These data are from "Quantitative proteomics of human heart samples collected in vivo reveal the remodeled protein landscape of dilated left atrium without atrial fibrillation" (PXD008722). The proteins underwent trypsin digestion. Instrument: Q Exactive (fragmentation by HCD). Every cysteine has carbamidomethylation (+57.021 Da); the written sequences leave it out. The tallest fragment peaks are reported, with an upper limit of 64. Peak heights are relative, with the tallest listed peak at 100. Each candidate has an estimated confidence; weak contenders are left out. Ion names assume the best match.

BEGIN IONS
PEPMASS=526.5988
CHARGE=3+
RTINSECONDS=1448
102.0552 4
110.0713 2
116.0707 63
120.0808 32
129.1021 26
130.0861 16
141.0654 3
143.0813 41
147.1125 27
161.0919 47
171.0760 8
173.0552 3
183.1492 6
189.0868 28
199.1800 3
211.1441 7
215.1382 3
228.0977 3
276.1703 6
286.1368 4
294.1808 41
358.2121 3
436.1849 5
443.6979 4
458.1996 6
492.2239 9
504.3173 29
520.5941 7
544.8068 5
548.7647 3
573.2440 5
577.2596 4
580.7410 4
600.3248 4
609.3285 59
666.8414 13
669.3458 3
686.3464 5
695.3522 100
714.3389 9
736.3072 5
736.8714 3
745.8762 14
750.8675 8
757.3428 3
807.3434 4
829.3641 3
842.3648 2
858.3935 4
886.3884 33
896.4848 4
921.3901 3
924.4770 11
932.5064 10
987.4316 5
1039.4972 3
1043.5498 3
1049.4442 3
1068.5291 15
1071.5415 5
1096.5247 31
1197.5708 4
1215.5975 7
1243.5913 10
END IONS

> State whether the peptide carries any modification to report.
No.

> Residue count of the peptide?
Peptide length = 14 residues.

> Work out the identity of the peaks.
147.1125 -> y(1) | 294.1808 -> y(2) | 504.3173 -> y(4) | 932.5064 -> y(8) | 544.8068 -> y(9)++ | 609.3285 -> y(10)++ | 666.8414 -> y(11)++ | 695.3522 -> y(12)++ | 745.8762 -> y(13)++ | 189.0868 -> b(2) | 129.1021 -> y(1)-H2O | 130.0861 -> y(1)-NH3 | 276.1703 -> y(2)-H2O | 600.3248 -> y(10)-H2O++ | 686.3464 -> y(12)-H2O++ | 736.8714 -> y(13)-H2O++ | 171.0760 -> b(2)-H2O | 228.0977 -> b(3)-H2O | 577.2596 -> b(11)-H2O++ | 161.0919 -> a(2) | 520.5941 -> precursor-H2O+++ | 173.0552 -> internal GD | 183.1492 -> internal PL-CO | 211.1441 -> internal PL | 358.2121 -> internal PLF | 458.1996 -> internal GDER | 102.0552 -> Imm-E | 120.0808 -> Imm-F

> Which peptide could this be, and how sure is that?
STGDERPTTEPLFK
Estimated confidence: 99%

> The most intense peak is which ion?
The annotation at m/z 695.3522 is y(12)++, which stands for the last 12 residues (GDERPTTEPLFK), charge 2+.

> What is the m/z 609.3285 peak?
At m/z 609.3285: y(10)++, corresponding to the last 10 residues (ERPTTEPLFK), charge 2+.

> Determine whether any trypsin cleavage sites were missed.
No, none.